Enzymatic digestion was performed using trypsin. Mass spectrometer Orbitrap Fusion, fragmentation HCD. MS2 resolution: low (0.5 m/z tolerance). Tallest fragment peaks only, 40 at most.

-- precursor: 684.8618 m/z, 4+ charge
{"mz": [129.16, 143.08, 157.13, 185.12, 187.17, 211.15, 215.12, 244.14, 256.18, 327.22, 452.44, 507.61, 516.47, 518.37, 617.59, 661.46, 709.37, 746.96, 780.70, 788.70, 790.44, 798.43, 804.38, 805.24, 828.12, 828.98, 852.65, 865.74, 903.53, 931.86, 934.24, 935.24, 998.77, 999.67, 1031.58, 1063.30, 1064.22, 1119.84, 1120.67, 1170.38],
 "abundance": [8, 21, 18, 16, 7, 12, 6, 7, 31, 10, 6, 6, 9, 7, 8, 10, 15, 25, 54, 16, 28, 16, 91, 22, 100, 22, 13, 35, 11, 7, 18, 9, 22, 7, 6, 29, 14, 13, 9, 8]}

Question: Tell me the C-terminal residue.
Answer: Lysine (K).

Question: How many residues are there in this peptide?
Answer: 25 residues long.

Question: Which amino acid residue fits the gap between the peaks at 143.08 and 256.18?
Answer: The gap equals 113.10 and corresponds to leucine or isoleucine (L/I), which has a residue mass of 113.08.

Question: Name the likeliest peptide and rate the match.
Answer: AALAATLEEYKATVASDQIEMNRLK [99%]

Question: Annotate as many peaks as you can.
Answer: 129.16: y1-H2O | 143.08: b2 | 256.18: b3 | 327.22: b4 | 452.44: y7++ | 516.47: y8++ | 661.46: y5 | 709.37: y18+++ | 746.96: y19+++ | 780.70: y20+++ | 788.70: y14++ | 790.44: y6 | 804.38: y21+++ | 828.12: y22+++ | 852.65: y15++ | 865.74: y23+++ | 903.53: y7 | 934.24: y16++ | 998.77: y17++ | 1031.58: y8 | 1063.30: y18++ | 1119.84: y19++ | 1170.38: y20++

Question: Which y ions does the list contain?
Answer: y5, y6, y7, y8, y14, y15, y16, y17, y18, y19, y20, y21, y22 and y23.

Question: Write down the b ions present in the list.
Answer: b2, b3 and b4.

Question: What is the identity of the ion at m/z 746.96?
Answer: The signal at m/z 746.96 is annotated y19+++: the last 19 residues (LEEYKATVASDQIEMNRLK), charge 3+.